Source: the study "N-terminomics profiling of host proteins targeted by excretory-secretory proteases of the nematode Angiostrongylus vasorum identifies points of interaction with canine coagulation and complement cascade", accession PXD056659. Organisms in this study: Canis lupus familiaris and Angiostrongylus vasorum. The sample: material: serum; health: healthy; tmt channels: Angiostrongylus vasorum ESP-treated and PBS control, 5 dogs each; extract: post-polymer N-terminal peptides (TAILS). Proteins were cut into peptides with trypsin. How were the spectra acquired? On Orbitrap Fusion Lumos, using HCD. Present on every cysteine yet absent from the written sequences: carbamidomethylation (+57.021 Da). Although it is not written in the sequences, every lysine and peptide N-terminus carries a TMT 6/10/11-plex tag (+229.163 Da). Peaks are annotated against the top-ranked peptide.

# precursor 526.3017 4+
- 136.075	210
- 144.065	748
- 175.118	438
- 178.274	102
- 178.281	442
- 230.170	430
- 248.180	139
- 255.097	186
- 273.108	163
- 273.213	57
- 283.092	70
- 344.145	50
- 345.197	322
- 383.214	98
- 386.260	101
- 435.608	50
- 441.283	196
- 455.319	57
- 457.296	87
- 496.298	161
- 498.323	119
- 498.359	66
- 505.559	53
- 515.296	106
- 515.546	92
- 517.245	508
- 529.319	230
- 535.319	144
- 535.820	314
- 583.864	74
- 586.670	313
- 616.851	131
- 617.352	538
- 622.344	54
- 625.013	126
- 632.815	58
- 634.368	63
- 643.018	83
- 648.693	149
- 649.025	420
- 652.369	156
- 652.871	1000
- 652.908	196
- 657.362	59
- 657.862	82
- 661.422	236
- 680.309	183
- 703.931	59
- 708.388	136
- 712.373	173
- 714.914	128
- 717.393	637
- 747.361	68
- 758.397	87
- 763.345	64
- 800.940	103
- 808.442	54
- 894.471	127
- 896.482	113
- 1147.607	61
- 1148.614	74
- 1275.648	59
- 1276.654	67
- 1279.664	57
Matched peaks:
mz,ion
175.118,y1 +R
661.422,y7 2+
441.283,y7 3+
529.319,y9 3+ +YT
586.670,y11 3+ +GD
345.197,b1 +N[+0.9840]
517.245,b3 +GD
680.309,b4 +Y
652.908,y7-NH3 2+
763.345,b5-H2O
136.075,immonium Y
230.170,whole tag
Sequence: N[+0.9840]GDYTPKATKYR
Posterior probability: 45%
Lower-ranked matches: anything else (prob. 55%)
Precursor neutral mass: 2101.178 Da